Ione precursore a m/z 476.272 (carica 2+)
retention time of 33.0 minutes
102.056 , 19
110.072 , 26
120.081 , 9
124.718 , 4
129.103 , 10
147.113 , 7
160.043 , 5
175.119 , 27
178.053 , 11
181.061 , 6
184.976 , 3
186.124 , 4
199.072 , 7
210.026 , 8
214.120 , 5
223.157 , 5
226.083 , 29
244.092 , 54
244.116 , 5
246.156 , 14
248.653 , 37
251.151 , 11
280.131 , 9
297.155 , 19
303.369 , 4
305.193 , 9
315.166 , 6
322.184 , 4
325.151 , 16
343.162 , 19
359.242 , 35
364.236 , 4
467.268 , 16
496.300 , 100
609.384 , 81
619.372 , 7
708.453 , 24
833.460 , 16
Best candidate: ENVIHLAR
Conf.: almost certain
Next best: none
Modifications: none
Intensity explained: 83%
Precursor neutral mass: 950.529 Da
Peak annotations:
  102.056 a1+
  110.072 immonium H
  175.119 y1+
  186.124 int NV-CO
  214.120 int NV
  223.157 int IH-CO
  226.083 b2-H2O+
  244.092 b2+
  246.156 y2+
  248.653 y4++
  251.151 int IH
  297.155 b5++
  305.193 y5++
  315.166 a3+
  325.151 b3-H2O+
  343.162 b3+
  359.242 y3+
  364.236 int IHL
  467.268 p-H2O++
  496.300 y4+
  609.384 y5+
  708.453 y6+

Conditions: Protease for the digest: trypsin. The instrument in this experiment was Q Exactive; ions were fragmented by HCD.